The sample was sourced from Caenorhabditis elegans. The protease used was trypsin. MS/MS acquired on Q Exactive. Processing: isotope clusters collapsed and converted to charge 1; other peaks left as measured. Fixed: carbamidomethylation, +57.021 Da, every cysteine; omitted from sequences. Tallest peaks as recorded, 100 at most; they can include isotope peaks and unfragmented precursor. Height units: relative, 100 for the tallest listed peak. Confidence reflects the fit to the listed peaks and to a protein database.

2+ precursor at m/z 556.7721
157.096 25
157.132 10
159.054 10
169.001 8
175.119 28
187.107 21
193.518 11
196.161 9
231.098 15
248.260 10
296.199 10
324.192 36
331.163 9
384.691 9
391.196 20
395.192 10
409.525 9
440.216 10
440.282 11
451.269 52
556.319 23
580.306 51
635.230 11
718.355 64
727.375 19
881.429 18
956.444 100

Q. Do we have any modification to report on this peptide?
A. The answer is no.

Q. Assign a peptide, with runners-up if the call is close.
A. GVDNFEYLR
Confidence: 99%

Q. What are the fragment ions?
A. b2 at 157.096, y1 at 175.119, y3 at 451.269, y4 at 580.306, y5 at 727.375, y7 at 956.444

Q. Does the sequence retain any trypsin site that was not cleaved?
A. None were missed.

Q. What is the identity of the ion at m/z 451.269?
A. The annotation at m/z 451.269 is y3, which stands for the last 3 residues (YLR), charge 1+.